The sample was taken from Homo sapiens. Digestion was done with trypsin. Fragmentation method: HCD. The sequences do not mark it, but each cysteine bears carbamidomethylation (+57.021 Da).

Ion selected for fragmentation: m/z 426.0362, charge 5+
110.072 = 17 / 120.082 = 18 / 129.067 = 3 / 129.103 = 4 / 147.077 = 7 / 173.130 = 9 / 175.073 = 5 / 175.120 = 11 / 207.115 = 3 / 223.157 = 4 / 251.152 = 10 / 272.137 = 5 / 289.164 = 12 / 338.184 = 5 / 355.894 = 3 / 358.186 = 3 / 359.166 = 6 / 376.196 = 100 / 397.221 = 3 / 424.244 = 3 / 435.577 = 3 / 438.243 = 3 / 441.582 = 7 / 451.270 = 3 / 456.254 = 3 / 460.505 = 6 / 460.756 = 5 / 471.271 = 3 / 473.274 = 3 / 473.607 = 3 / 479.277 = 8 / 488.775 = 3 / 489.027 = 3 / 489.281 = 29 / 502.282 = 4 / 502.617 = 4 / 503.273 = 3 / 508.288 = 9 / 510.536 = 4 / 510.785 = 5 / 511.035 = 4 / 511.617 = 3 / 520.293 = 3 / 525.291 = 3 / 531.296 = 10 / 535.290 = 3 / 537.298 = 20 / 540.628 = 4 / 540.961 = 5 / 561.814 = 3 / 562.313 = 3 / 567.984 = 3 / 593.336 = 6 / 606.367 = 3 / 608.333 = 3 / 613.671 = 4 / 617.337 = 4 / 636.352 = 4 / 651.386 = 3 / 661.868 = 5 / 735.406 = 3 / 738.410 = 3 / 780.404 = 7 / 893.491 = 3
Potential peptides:
- SSLHLLSHETKIGSFLSNR (near certain, 99%)
Modifications: none
Formula: C93H152N28O29
Species: Homo sapiens
Neutral mass: 2125.145 Da
Order not shown by the fragments: S7-H8, E9-K11, G13-S14
Labelled peaks: 376.196 is y3, 489.281 is y4, 120.082 is imm F, 110.072 is imm H, 289.164 is y2, 175.120 is y1, 251.152 is internal LH, 147.077 is a2, 780.404 is y7, 359.166 is y3-NH3, 175.073 is b2, 338.184 is internal SLH, 272.137 is y2-NH3, 617.337 is b11^2+, 636.352 is y5, 223.157 is internal LH-CO, 613.671 is y16^3+, 651.386 is b6, 438.243 is b8^2+, 893.491 is y8, 471.271 is y4-H2O, 358.186 is y3-H2O, 451.270 is internal SLHL, 520.293 is b5-H2O, 608.333 is b11-H2O^2+, 567.984 is y15^3+